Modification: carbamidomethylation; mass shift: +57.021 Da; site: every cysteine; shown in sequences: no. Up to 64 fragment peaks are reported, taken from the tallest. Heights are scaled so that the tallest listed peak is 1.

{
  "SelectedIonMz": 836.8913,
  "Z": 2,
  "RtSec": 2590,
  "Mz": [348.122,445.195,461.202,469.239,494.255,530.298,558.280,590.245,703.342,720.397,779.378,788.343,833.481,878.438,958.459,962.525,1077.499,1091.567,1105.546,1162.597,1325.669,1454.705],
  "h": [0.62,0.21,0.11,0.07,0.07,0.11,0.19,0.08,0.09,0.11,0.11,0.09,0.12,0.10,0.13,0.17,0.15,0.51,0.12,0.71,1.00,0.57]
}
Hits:
1) M[Oxidation]AEYAEELW[Dioxidation]ELLK (highly likely)
Monoisotopic mass: 1671.7702 Da | Mass error: -1.3 ppm | Cleavages seen: 7 of 12 | Stretches of unproven order: M1-A2, W9-K13
Identified fragments:
y5 720.397
y6 833.481
y7 962.525
y8 1091.567
y9 1162.597
y10 1325.669
y11 1454.705
b3 348.122
ELW[Dioxidation] internal 461.202
EELW[Dioxidation] internal 590.245

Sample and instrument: The sample was obtained from Arabidopsis thaliana. Experimental condition: strain: Col-0; time: 2.5 weeks growth; medium: soil, 16 hour photoperiod. Proteins were proteolysed with trypsin. The measurements were made on Q Exactive.